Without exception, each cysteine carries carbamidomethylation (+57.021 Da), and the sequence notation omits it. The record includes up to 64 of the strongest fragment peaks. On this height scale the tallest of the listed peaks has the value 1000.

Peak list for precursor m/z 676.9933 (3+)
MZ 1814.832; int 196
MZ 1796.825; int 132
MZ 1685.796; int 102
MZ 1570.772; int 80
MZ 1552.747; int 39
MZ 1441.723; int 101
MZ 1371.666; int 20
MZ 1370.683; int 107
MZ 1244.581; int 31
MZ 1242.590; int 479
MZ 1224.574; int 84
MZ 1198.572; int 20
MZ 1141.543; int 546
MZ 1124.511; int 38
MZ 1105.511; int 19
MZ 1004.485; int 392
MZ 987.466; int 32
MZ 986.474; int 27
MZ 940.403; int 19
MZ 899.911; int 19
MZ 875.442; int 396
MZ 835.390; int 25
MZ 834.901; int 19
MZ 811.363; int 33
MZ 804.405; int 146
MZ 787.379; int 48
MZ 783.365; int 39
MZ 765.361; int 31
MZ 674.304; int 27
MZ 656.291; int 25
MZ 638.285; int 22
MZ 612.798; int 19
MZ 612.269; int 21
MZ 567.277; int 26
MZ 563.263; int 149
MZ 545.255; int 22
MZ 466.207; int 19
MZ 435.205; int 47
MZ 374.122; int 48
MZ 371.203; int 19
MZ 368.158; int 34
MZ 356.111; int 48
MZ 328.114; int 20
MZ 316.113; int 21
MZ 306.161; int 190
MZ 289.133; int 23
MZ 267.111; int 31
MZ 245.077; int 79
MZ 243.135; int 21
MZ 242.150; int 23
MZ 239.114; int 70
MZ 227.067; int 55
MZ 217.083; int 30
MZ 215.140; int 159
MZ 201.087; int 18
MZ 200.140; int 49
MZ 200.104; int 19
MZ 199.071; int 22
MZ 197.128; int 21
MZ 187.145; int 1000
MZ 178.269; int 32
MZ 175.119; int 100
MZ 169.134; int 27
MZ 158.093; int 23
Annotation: 175.12 y1 +R, 306.16 y2 +M, 435.21 y3 +E, 563.26 y4 +Q, 804.41 y6 +QI, 875.44 y7 +A, 1004.49 y8 +E, 1141.54 y9 +H, 1242.59 y10 +T, 1370.68 y11 +K, 1441.72 y12 +A, 1570.77 y13 +E, 1685.80 y14 +D, 1814.83 y15 +E, 215.14 b2 +TL, 787.38 b7, 158.09 y1-17, 289.13 y2-17, 545.26 y4-18, 986.47 y8-18, 987.47 y8-17, 1124.51 y9-17, 1224.57 y10-18, 612.80 y10-18(2+), 1552.75 y13-18, 1796.83 y15-18, 197.13 b2-18, 187.15 a2, 200.10 int. AQ, 200.14 int. AK, 201.09 int. EA, 217.08 int. ED-28, 227.07 int. ED-18, 239.11 int. TH, 242.15 int. QI, 243.14 int. LE, 245.08 int. ED, 267.11 int. HE, 316.11 int. DEA, 356.11 int. EDE-18, 368.16 int. THE, 374.12 int. EDE, 466.21 int. HEAQ
Leading candidate: TLEDEAKTHEAQIQEMR
Match confidence: 99%
Matched intensity: 91%
Backbone bonds with an ion: 14 of 16
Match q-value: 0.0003
Taxon: Mus musculus
Residues whose order the peaks leave open: T1-L2, Q12-I13

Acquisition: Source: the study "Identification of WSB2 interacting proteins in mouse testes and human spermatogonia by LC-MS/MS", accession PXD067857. Organisms in this study: Homo sapiens and Mus musculus. The sample: material: testis lysate; treatment: anti-WSB2 pull-down. The peptides come from proteins digested with trypsin. The mass spectrometer was Orbitrap Fusion Lumos. Fragment peaks have been charge-reduced to 1+ wherever their charge could be determined.